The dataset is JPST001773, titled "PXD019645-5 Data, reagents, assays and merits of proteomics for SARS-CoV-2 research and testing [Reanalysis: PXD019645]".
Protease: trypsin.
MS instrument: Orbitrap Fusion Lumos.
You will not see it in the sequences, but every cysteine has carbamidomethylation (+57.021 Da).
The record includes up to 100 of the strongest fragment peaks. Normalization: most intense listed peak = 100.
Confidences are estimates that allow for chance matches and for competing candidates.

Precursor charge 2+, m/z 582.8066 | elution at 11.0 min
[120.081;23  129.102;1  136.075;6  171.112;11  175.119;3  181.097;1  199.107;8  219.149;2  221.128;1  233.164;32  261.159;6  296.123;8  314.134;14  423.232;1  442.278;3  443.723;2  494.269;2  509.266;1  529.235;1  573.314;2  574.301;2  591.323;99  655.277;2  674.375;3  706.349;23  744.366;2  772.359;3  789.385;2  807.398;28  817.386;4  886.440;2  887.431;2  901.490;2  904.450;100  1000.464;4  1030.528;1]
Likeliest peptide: FLPTDPATFR
P(correct): 99%
Close rivals: nothing close
Modifications: none; Formula: C55H81N13O15; Precursor error: +1.0 ppm; Intensity explained: 91%; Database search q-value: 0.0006; Neutral mass: 1163.599 Da; Stretches of unproven order: T8-F9
What each peak is: 175.119 -> y1, 423.232 -> y3, 494.269 -> y4, 591.323 -> y5, 706.349 -> y6, 807.398 -> y7, 904.450 -> y8, 509.266 -> y9(2+), 261.159 -> b2, 573.314 -> y5-H2O, 789.385 -> y7-H2O, 886.440 -> y8-H2O, 887.431 -> y8-NH3, 443.723 -> y8-H2O(2+), 233.164 -> a2, 171.112 -> internal-PT-CO, 181.097 -> internal-PT-H2O, 199.107 -> internal-PT, 296.123 -> internal-PTD-H2O, 314.134 -> internal-PTD, 120.081 -> F immonium